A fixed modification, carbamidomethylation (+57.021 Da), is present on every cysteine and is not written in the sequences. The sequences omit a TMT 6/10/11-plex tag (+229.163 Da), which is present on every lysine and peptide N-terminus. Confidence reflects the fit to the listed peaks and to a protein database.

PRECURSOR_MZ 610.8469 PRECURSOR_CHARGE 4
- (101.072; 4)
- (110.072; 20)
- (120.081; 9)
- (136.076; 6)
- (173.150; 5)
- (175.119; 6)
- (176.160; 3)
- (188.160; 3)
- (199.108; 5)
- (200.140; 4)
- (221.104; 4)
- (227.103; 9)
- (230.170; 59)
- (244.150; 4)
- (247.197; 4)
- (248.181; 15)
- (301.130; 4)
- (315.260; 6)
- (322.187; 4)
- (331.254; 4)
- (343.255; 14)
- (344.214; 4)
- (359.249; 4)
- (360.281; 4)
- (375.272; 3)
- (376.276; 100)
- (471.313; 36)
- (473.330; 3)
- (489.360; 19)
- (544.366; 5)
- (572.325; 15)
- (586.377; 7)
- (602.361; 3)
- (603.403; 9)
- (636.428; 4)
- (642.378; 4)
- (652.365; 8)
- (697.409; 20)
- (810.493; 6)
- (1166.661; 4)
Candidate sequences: {"LQPEIVGAEHYATAQNIK": "confident"}
Theoretical neutral mass: 2439.3528 Da
Explained intensity: 76%
Cleavages seen: 9 of 17
Source protein: ATP synthase subunit beta, chloroplastic (atpB, Q4G3C8)
Observed mass: 2439.358 Da
Stretches of unproven order: P3-E4, V6-E9, Y11-Q15
Peak assignments:
- (101.072; 4) "imm Q"
- (110.072; 20) "imm H"
- (120.081; 9) "unassigned"
- (136.076; 6) "imm Y"
- (173.150; 5) "unassigned"
- (175.119; 6) "unassigned"
- (176.160; 3) "unassigned"
- (188.160; 3) "unassigned"
- (199.108; 5) "int PE-CO"
- (200.140; 4) "unassigned"
- (221.104; 4) "unassigned"
- (227.103; 9) "int PE"
- (230.170; 59) "whole tag"
- (244.150; 4) "unassigned"
- (247.197; 4) "unassigned"
- (248.181; 15) "unassigned"
- (301.130; 4) "int HY"
- (315.260; 6) "a1"
- (322.187; 4) "unassigned"
- (331.254; 4) "unassigned"
- (343.255; 14) "b1"
- (344.214; 4) "unassigned"
- (359.249; 4) "y1-NH3"
- (360.281; 4) "unassigned"
- (375.272; 3) "unassigned"
- (376.276; 100) "y1"
- (471.313; 36) "b2"
- (473.330; 3) "unassigned"
- (489.360; 19) "y2"
- (544.366; 5) "unassigned"
- (572.325; 15) "unassigned"
- (586.377; 7) "y3-NH3"
- (602.361; 3) "unassigned"
- (603.403; 9) "y3"
- (636.428; 4) "unassigned"
- (642.378; 4) "unassigned"
- (652.365; 8) "b10(2+)"
- (697.409; 20) "b4"
- (810.493; 6) "b5"
- (1166.661; 4) "b9"

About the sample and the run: The sample derives from Emiliania huxleyi. Enzyme: trypsin. Spectra were acquired by HCD fragmentation; the instrument was Q Exactive HF.